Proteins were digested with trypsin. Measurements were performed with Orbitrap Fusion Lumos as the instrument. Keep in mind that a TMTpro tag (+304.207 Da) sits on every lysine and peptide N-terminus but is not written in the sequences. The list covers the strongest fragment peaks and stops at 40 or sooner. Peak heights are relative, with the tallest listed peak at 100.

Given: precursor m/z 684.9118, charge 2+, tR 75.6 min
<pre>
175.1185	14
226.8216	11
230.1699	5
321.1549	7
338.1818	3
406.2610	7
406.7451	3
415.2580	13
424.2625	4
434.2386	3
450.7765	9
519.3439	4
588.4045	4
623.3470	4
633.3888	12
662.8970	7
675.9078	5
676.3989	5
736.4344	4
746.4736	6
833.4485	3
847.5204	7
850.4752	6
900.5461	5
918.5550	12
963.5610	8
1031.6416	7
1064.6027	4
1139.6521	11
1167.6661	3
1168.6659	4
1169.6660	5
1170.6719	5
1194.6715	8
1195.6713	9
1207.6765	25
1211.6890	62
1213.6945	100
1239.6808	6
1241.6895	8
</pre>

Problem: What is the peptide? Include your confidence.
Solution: TLNLTALYR
Probability correct: 0.99

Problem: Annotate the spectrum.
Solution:
175.1185 → y1
338.1818 → y2
623.3470 → y5
736.4344 → y6
850.4752 → y7
963.5610 → y8
406.2610 → b1
519.3439 → b2
633.3888 → b3
746.4736 → b4
847.5204 → b5
918.5550 → b6
1031.6416 → b7
321.1549 → y2-NH3
434.2386 → y3-NH3
833.4485 → y7-NH3
900.5461 → b6-H2O
675.9078 → precursor-H2O 2+
676.3989 → precursor-NH3 2+

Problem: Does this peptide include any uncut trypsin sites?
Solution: Missed cleavages: none.

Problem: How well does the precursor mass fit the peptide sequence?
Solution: The deviation from the calculated m/z of 684.9121 is -0.5 ppm.

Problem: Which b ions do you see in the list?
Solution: b1, b2, b3, b4, b5, b6 and b7.